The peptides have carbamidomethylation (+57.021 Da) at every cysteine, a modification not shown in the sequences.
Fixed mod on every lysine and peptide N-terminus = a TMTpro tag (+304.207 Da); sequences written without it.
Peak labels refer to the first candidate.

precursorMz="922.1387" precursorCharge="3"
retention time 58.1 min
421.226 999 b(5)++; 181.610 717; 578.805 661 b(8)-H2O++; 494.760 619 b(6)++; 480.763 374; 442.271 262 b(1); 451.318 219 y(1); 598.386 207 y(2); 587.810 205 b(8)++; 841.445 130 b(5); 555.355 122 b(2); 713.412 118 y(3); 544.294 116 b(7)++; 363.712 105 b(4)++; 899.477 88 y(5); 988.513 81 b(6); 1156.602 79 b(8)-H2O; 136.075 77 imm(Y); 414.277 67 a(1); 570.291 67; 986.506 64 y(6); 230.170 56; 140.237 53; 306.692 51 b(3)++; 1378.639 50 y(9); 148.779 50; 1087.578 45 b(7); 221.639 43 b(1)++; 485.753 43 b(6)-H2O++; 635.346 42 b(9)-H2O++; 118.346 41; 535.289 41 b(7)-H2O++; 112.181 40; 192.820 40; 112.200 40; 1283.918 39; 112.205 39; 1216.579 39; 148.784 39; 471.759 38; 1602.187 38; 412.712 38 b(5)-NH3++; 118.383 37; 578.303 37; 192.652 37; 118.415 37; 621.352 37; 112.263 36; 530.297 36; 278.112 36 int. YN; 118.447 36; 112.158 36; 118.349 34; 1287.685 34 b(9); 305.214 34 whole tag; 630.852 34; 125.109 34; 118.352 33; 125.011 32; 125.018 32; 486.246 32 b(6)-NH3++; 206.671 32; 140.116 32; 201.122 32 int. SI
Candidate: HLGNDFVSIVYNDSGEDFK (0.99)
Mods: only the fixed ones | Chemical formula: C112[13C]14H188N26[15N]4O39 | Error: -2.1 ppm | Explained intensity: 67% | Protein match: Tuberin (TSC2, P49815) | Species: Homo sapiens | Order taken from the database: Y11-D13, G15-E16

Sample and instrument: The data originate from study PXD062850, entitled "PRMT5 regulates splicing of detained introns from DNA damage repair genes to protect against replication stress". The material is from Homo sapiens. Sample details: material: Merkel cell carcinoma cells. Protein digestion was performed with trypsin. Which instrument and fragmentation? Orbitrap Eclipse and HCD.